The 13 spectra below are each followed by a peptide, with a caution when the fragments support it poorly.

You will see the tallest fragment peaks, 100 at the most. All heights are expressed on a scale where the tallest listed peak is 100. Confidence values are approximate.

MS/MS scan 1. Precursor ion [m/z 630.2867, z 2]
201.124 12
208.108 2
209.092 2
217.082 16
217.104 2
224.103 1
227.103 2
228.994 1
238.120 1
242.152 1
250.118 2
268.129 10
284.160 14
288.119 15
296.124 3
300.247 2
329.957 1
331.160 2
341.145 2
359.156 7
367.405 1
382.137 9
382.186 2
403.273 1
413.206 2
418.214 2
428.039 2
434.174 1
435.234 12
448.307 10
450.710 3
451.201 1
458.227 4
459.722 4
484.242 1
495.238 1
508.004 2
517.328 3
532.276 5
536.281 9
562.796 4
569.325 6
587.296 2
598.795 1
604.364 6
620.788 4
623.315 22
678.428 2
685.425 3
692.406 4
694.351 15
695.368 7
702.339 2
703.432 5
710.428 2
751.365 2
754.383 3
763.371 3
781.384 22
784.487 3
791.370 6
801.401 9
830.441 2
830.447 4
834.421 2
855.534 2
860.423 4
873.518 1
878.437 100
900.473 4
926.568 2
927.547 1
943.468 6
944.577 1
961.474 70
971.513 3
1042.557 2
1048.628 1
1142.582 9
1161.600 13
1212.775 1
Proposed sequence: SLT[Phospho]PSASTPYR, high, 98%
Precursor error: -0.5 ppm; Intensity explained: 54%; Residues the ladder does not order: S1-L2, P9-R11
Annotation:
- 201.12: b2
- 284.16: b3-H3PO4
- 382.14: b3
- 382.19: y7-H2O 2+
- 435.23: y3
- 536.28: y4
- 623.32: y5
- 694.35: y6
- 763.37: y7-H2O
- 781.38: y7
- 860.42: y8-H2O
- 878.44: y8
- 961.47: y9-H3PO4

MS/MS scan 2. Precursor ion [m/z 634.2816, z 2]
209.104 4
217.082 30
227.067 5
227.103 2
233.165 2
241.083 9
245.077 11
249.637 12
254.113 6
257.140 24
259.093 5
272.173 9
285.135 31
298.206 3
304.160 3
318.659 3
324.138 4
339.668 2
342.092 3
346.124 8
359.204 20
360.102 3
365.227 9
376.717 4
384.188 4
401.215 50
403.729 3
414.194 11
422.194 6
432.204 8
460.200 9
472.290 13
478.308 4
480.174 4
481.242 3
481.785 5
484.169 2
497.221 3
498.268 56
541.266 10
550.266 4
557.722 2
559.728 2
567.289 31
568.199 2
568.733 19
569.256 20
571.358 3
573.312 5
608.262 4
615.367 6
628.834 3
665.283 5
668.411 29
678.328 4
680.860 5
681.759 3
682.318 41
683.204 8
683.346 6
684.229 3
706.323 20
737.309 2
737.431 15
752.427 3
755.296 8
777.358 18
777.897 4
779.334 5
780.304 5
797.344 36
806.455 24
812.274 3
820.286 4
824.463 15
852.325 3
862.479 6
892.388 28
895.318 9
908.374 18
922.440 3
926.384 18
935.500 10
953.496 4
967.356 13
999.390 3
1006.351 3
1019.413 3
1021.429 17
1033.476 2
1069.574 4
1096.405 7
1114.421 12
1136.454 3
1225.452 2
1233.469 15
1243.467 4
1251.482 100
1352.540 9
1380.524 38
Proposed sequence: TDESS[Phospho]PVLSPR, fairly high, 85%
Precursor error: -0.5 ppm; Intensity explained: 14%; Residues the ladder does not order: T1-D2, S4-S5, P10-R11
Annotation:
- 217.08: b2
- 272.17: y2
- 346.12: b3
- 359.20: y3
- 472.29: y4
- 571.36: y5
- 668.41: y6
- 737.43: y7-H3PO4
- 824.46: y8-H3PO4
- 922.44: y8
- 953.50: y9-H3PO4
- 1033.48: y9-H2O

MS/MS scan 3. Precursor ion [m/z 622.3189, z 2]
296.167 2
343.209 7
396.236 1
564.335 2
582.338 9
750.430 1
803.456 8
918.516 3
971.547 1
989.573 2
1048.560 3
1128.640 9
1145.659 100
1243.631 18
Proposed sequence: RAPAPLGAS[Phospho]PAR, fairly high, 90%
Precursor error: -0.1 ppm; Intensity explained: 24%; Residues the ladder does not order: R1-A4, P5-S9, P10-R12
Annotation:
- 343.21: y3
- 396.24: b4
- 750.43: y8-H3PO4
- 803.46: b9-H3PO4
- 918.52: y10-H3PO4
- 971.55: b11-H3PO4
- 1243.63: precursor

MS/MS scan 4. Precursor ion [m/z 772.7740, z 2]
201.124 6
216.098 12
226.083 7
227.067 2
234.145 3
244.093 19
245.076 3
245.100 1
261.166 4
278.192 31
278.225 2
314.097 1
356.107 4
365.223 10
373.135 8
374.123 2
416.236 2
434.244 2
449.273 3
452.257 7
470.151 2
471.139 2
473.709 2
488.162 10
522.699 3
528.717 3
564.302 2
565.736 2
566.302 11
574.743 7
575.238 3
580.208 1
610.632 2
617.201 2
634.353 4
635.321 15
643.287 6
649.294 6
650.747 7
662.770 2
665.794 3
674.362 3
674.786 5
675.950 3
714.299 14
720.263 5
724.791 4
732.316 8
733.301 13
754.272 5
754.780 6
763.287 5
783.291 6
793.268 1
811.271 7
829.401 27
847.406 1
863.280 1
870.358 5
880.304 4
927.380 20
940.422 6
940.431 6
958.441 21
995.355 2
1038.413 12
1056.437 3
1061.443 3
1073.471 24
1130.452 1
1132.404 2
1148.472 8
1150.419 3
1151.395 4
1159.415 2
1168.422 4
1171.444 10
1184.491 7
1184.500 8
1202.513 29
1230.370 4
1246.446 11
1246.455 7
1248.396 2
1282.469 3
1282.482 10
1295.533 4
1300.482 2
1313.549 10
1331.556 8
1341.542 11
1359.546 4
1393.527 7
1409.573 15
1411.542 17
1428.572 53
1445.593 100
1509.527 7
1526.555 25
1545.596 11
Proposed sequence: SLSDS[Phospho]ES[Phospho]DDSKSK, fairly high, 90%
Precursor error: +0.4 ppm; Intensity explained: 5%; Residues the ladder does not order: S1-L2, S3-D8, S10-K11, S12-K13
Annotation:
- 201.12: b2
- 234.15: y2
- 449.27: y4
- 522.70: y9-H3PO4 2+
- 564.30: y5
- 580.21: y10-H3PO4 2+
- 720.26: y12-H2O 2+
- 1159.42: y10-H3PO4
- 1246.45: y11-H3PO4
- 1300.48: b12-H3PO4
- 1359.55: y12-H3PO4

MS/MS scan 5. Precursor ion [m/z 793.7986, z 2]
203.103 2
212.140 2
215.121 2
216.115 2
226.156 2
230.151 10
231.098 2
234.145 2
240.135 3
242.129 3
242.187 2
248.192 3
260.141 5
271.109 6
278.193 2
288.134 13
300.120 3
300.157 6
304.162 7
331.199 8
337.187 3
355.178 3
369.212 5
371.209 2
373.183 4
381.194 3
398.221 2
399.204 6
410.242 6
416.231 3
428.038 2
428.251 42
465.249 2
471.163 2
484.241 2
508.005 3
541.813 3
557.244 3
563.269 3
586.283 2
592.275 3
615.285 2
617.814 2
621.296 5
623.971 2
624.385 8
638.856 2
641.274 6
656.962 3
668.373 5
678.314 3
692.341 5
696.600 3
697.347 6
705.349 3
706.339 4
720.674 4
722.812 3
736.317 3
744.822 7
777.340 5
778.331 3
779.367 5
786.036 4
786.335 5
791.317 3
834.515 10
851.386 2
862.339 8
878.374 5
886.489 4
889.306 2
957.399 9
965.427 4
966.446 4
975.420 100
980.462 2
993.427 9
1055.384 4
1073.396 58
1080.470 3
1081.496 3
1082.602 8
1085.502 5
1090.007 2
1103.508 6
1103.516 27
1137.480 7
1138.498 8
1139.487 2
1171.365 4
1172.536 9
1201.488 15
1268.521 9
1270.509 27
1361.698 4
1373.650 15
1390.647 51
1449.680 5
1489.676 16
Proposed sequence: WTKPSSFS[Phospho]DS[Phospho]ER, low, 40%; WTKPSS[Phospho]FSDS[Phospho]ER, very low, 35%; WTKPS[Phospho]SFSDS[Phospho]ER, very low, 10%
The doubt is over which residue is modified.
Annotation, assuming the first:
- 260.14: a2
- 288.13: b2
- 304.16: y2
- 373.18: y3-H3PO4
- 398.22: b3-H2O
- 399.20: b3-NH3
- 416.23: b3
- 471.16: y3
- 744.82: precursor-H3PO4 2+
- 889.31: y7-H3PO4
- 1073.40: y9-H3PO4
- 1171.37: y9
- 1201.49: y10-H3PO4

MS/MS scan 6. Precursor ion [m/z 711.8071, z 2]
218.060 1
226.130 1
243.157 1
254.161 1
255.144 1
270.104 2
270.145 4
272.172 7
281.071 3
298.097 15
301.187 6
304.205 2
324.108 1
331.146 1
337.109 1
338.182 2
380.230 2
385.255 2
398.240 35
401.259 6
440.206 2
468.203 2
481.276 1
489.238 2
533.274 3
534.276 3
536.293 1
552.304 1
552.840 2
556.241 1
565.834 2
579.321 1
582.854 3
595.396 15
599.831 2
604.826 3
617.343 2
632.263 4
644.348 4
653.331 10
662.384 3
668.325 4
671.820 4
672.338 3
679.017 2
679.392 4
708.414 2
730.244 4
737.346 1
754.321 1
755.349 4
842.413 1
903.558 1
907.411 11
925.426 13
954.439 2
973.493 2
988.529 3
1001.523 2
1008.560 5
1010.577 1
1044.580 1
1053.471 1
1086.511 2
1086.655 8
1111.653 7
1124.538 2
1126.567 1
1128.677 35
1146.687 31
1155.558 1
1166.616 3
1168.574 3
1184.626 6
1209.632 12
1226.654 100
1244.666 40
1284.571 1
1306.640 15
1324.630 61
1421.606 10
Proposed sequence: S[Phospho]ELES[Phospho]GKFLPR, fairly high, 90%
Precursor error: +0.2 ppm; Intensity explained: 3%; Residues the ladder does not order: S1-E2, L3-F8, P10-R11
Annotation:
- 254.16: y2-H2O
- 255.14: y2-NH3
- 272.17: y2
- 385.26: y3
- 579.32: y10-H3PO4 2+
- 1053.47: b9-H3PO4
- 1126.57: y9

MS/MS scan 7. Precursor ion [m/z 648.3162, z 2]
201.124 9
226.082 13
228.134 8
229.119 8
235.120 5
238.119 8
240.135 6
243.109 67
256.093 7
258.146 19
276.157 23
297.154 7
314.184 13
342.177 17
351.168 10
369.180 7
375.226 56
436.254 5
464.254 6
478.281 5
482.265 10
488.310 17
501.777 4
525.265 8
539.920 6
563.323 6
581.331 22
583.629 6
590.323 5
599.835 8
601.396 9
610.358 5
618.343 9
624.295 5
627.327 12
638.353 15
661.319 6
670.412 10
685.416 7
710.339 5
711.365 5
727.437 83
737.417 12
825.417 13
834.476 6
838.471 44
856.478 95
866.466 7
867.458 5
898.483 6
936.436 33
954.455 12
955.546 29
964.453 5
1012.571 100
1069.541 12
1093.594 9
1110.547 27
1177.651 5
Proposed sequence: NAGVEGS[Phospho]LIVEK, high, 99%
Precursor error: +0.7 ppm; Intensity explained: 68%; Residues the ladder does not order: N1-A2, G6-S7, E11-K12
Annotation:
- 201.12: int VE-CO
- 226.08: b3-NH3
- 228.13: int AGV
- 229.12: int VE
- 243.11: b3
- 258.15: y2-H2O
- 276.16: y2
- 314.18: a4
- 342.18: b4
- 375.23: y3
- 478.28: y9-H3PO4 2+
- 488.31: y4
- 601.40: y5
- 670.41: y6-H3PO4
- 727.44: y7-H3PO4
- 825.42: y7
- 856.48: y8-H3PO4
- 936.44: y8-H2O
- 954.46: y8
- 955.55: y9-H3PO4
- 1012.57: y10-H3PO4
- 1110.55: y10

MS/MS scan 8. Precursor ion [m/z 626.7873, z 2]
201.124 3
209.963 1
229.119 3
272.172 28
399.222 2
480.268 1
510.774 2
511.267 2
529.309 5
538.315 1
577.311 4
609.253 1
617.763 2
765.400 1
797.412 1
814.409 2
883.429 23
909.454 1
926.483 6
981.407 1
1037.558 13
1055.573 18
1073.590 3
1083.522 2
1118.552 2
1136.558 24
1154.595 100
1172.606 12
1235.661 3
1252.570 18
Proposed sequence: VEENSVRS[Phospho]PR, fairly high, 90%
Precursor error: -0.7 ppm; Intensity explained: 30%; Residues the ladder does not order: V1-E2, E3-R7, P9-R10
Annotation:
- 201.12: a2
- 229.12: b2
- 272.17: y2
- 399.22: y7-H3PO4 2+
- 814.41: b7
- 883.43: b8-H3PO4
- 926.48: y8-H3PO4
- 981.41: b8
- 1252.57: precursor

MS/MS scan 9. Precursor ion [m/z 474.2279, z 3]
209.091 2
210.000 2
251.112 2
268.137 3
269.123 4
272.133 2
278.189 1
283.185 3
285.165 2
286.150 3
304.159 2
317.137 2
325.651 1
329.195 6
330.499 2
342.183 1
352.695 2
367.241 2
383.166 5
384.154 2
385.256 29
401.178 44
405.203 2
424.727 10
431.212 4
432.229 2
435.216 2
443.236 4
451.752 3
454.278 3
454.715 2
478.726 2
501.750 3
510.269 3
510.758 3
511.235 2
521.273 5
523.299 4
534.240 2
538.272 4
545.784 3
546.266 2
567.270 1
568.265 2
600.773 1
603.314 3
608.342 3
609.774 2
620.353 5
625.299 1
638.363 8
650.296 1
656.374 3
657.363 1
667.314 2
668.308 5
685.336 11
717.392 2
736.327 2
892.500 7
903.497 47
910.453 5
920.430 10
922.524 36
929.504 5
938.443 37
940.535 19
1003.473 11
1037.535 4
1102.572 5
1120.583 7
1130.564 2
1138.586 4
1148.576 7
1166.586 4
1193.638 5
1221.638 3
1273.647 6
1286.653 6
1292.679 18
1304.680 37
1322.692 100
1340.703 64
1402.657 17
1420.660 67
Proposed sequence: ERDQRPSS[Phospho]PIR, high, 98%
Precursor error: -0.1 ppm; Intensity explained: 39%; Residues the ladder does not order: Q4-R5, P6-S7, P9-R11
Annotation:
- 268.14: b2-H2O
- 269.12: b2-NH3
- 286.15: b2
- 383.17: b3-H2O
- 384.15: b3-NH3
- 385.26: y3
- 401.18: b3
- 431.21: y10 3+
- 435.22: b7 2+
- 454.28: y4-H3PO4
- 501.75: y8-H2O 2+
- 510.76: y8 2+
- 534.24: y4-H2O
- 568.27: y9 2+
- 638.36: y6-H3PO4
- 668.31: b5-NH3
- 685.34: b5
- 736.33: y6
- 922.52: y8-H3PO4
- 938.44: b8-H3PO4
- 1003.47: y8-NH3
- 1037.54: y9-H3PO4
- 1148.58: b10-H3PO4
- 1193.64: y10-H3PO4
- 1420.66: precursor

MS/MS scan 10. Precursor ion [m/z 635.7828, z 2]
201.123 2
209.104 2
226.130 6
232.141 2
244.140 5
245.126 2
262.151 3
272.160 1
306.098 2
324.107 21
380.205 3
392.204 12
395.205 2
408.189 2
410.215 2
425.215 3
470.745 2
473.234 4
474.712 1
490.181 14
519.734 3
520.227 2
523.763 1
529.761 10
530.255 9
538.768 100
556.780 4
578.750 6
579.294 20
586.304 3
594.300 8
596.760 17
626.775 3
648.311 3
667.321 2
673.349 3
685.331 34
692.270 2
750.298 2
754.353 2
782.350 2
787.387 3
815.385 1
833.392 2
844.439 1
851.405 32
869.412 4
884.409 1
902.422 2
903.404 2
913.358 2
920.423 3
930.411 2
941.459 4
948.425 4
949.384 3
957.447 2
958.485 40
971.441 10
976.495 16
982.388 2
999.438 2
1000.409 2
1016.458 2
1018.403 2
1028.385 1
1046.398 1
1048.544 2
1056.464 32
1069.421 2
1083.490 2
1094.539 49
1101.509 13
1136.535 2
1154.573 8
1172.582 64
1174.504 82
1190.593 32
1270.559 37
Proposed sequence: VDGPRS[Phospho]PSYGR, high, 99%
Precursor error: +0.6 ppm; Intensity explained: 20%; Residues the ladder does not order: V1-D2, P4-S6, P7-S8, G10-R11
Annotation:
- 232.14: y2
- 395.21: y3
- 519.73: y9-H2O 2+
- 520.23: y9-NH3 2+
- 579.29: y5
- 594.30: b6-H3PO4
- 626.78: precursor-H2O 2+
- 648.31: y6-H3PO4
- 692.27: b6
- 941.46: b9-H3PO4
- 958.49: y9-H3PO4
- 999.44: y8
- 1056.46: y9
- 1270.56: precursor

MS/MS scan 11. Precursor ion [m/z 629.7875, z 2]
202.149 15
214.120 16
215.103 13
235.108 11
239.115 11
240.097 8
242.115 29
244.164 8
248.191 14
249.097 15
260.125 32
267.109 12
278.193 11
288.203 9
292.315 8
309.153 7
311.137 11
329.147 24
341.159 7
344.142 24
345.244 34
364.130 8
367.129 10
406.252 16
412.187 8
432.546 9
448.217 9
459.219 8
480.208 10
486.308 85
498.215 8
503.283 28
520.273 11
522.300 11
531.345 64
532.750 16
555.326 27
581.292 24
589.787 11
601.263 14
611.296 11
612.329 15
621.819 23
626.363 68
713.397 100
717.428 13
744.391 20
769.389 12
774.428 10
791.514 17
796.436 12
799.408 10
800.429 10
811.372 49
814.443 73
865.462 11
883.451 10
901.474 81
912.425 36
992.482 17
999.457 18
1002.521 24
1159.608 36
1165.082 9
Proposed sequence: SATSTSAS[Phospho]PTLR, high, 99%
Precursor error: +0.2 ppm; Intensity explained: 47%; Residues the ladder does not order: S1-T3, S6-S8, P9-T10, L11-R12
Annotation:
- 242.12: b3-H2O
- 260.13: b3
- 288.20: y2
- 329.15: b4-H2O
- 486.31: y4
- 555.33: y5-H3PO4
- 626.36: y6-H3PO4
- 713.40: y7-H3PO4
- 811.37: y7
- 814.44: y8-H3PO4
- 901.47: y9-H3PO4
- 912.43: y8
- 999.46: y9
- 1002.52: y10-H3PO4

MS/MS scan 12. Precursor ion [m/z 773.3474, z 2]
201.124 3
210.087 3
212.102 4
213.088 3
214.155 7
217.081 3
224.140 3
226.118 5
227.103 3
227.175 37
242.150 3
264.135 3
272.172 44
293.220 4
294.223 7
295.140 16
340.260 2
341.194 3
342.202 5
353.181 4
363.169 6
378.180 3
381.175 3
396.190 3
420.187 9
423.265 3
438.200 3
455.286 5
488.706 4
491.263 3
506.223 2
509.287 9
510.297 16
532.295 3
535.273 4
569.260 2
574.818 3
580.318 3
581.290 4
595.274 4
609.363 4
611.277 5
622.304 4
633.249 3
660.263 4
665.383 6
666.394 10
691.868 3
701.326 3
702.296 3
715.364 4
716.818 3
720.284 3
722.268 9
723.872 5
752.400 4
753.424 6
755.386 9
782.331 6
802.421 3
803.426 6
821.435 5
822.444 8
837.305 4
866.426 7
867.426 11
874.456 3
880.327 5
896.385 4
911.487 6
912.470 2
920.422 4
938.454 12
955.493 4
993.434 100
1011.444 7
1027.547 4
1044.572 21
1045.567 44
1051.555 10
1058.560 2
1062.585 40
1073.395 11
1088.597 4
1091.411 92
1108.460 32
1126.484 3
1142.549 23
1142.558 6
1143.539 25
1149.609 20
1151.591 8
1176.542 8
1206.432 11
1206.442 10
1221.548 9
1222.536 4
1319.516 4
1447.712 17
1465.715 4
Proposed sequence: LLIDPNC[Carbamidomethyl]SGHS[Phospho]PR, high, 99%
Precursor error: -0.3 ppm; Intensity explained: 43%; Residues the ladder does not order: P5-N6, G9-S11, P12-R13
Annotation:
- 212.10: int PN
- 213.09: int DP
- 227.18: b2
- 272.17: y2
- 340.26: b3
- 341.19: y3-H3PO4
- 342.20: int LID
- 455.29: b4
- 535.27: y5-H3PO4
- 611.28: y11-H3PO4 2+
- 622.30: y6-H3PO4
- 633.25: y5
- 660.26: y11 2+
- 720.28: y6
- 782.33: y7-H3PO4
- 880.33: y7
- 896.39: y8-H3PO4
- 993.43: y9-H3PO4
- 1073.40: y9-H2O
- 1091.41: y9
- 1108.46: y10-H3PO4
- 1176.54: b11-H3PO4
- 1206.43: y10
- 1221.55: y11-H3PO4
- 1319.52: y11

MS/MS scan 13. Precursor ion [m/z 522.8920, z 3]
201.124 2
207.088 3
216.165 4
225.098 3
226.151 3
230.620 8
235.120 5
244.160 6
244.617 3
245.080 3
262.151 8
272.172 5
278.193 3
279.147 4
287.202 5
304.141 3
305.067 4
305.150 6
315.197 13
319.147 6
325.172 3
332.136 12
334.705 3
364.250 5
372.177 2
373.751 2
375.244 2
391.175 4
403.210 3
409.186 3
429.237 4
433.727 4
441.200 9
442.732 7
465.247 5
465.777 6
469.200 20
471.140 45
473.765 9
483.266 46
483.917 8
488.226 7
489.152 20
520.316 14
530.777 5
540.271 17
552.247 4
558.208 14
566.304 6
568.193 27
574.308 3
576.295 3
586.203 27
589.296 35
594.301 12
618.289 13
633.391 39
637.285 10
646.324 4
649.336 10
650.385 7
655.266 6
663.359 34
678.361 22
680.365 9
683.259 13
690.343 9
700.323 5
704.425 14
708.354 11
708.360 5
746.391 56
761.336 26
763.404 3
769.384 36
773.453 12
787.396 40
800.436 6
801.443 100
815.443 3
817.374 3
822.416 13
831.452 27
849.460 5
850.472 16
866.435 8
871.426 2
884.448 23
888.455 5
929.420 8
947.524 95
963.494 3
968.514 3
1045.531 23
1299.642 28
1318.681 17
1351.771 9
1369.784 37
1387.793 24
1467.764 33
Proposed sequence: VS[Phospho]PHHPAPT[Phospho]PNPR, fairly high, 90%
Precursor error: +0.0 ppm; Intensity explained: 13%; Residues the ladder does not order: V1-H5, P6-A7, P8-T9, P10-N11, P12-R13
Annotation:
- 272.17: y2
- 403.21: b4-H3PO4
- 483.27: y4
- 540.27: b5-H3PO4
- 566.30: y5-H3PO4
- 663.36: y6-H3PO4
- 708.36: b7-H3PO4
- 761.34: y6
- 831.45: y8-H3PO4
- 929.42: y8
- 968.51: y9-H3PO4

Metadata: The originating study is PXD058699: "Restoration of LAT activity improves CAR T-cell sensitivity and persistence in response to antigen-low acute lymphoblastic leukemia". The biological material was derived from Homo sapiens. The study asks why CD22BBz CAR T-cells respond poorly to antigen-low leukemia, using SILAC phosphoproteomics. CD22BBz CAR Jurkat cells were co-incubated for 15 minutes with NALM6 cells expressing wild-type or low CD22. Heavy and light CAR-Jurkat cells were mixed per replicate, with label-flip in two of four replicates. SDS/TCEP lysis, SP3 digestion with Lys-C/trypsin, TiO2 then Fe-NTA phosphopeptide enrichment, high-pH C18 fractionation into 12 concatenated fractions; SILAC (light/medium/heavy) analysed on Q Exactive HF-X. Digestion was done with trypsin. The instrument was Q Exactive HF-X. The peak lists were processed by MaxQuant, which moves fragments of known charge to their 1+ m/z.